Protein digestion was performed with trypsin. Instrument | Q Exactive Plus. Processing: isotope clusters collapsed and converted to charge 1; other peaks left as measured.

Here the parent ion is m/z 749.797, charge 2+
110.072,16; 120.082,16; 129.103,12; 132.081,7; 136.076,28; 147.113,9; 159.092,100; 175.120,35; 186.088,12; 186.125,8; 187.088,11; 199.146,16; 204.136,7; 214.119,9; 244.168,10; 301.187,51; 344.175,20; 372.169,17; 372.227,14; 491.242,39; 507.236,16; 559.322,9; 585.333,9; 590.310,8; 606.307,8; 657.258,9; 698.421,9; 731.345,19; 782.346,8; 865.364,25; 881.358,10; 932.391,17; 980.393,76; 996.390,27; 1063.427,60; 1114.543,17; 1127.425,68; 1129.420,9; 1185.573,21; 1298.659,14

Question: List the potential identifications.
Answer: GGAWM[+15.9949]DDC[+57.0215]VGQMR (0.98)

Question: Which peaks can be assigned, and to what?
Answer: 159.092 imm W | 175.120 y1 | 186.088 b3 | 344.175 a4 | 372.169 b4 | 491.242 y4 | 590.310 y5 | 657.258 y10++ | 865.364 y7 | 980.393 y8 | 1063.427 y9-CH4SO | 1127.425 y9

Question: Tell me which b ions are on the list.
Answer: b3 and b4.

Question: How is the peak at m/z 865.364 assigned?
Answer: What appears at m/z 865.364 is y7, namely the last 7 residues (DCVGQMR), charge 1+.